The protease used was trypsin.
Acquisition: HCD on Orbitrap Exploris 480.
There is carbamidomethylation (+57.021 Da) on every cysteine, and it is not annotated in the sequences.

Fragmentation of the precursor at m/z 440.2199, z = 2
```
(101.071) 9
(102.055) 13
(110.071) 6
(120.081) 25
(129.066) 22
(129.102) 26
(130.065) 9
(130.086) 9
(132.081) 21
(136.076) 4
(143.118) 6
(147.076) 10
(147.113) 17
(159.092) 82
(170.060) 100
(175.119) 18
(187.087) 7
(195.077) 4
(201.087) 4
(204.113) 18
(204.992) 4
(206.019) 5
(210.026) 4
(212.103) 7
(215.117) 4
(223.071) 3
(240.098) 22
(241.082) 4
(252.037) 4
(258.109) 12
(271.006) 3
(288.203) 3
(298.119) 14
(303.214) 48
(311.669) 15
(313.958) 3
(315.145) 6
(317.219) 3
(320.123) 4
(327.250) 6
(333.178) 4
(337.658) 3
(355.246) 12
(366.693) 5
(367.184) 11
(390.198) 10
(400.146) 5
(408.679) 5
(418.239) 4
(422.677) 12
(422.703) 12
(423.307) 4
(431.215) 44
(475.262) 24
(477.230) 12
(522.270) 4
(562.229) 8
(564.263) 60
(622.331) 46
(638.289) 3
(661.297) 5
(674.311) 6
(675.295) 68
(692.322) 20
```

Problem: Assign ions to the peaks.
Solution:
- immonium Q, 101.071
- a1, 102.055
- immonium F, 120.081
- y1, 175.119
- b2-H2O, 240.098
- b2-NH3, 241.082
- b2, 258.109
- y2, 303.214
- y5^2, 311.669
- internal FGD, 320.123
- y6-H2O^2, 366.693
- y6-NH3^2, 367.184
- y3, 418.239
- p-H2O^2, 431.215
- y4, 475.262
- y5, 622.331

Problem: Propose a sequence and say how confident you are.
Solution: EQFGDKR 0.95
Another precursor seems to contribute: WQSSGGEK, 2+, precursor 439.70. Ions: y1 147.113, b2 315.145, y3 333.178, y4 390.198, y5 477.230, y6 564.263, y7 692.322